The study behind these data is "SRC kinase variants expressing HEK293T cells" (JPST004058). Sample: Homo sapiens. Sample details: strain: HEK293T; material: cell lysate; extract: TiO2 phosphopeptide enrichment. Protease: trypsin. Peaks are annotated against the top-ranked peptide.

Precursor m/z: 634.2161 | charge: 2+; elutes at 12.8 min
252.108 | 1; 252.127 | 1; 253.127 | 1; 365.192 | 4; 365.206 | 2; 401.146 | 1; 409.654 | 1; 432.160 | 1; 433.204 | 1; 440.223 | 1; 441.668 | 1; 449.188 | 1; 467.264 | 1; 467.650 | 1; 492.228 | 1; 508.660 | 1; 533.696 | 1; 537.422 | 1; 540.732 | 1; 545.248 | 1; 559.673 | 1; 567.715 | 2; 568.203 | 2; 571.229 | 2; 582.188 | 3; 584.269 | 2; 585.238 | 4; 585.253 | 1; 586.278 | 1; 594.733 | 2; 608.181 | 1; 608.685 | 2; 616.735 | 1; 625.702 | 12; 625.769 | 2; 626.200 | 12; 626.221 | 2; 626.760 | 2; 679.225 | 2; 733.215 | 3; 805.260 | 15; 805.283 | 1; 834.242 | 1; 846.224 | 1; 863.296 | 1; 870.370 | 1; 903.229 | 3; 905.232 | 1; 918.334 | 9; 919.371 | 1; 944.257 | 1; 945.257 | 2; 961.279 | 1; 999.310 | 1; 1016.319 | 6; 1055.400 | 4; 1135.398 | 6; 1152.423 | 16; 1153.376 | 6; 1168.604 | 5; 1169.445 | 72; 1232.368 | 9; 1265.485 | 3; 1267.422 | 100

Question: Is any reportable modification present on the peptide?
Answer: Yes, the peptide is modified: phosphorylation on S5, phosphorylation on Y6 and carbamidomethylation on C8.

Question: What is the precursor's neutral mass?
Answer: Neutral mass = 2 × (m/z − 1.00728) = 1266.418 Da.

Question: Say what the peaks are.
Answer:
y4: 679.225
y5 +S[+79.9663]: 846.224
y6 +G: 903.229
y7 +L: 1016.319
y7++: 508.660
y8 +H: 1153.376
b2 +NH: 252.108
b3 +L: 365.192
b7: 961.279
y6-H3PO4: 805.260
y7-H3PO4: 918.334
y7-NH3: 999.310
y8-H3PO4: 1055.400
b7-H3PO4: 863.296
b7-NH3: 944.257
b7-H3PO4++: 432.160
parent-NH3++: 625.702
parent: 1267.422
parent-NH3++ M+1: 626.200

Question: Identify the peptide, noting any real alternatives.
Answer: NHLGS[+79.9663]Y[+79.9663]EC[+57.0215]K, probability 0.99

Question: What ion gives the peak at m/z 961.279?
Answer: The ion b7 accounts for m/z 961.279: the first 7 residues (NHLGSYE), charge 1+.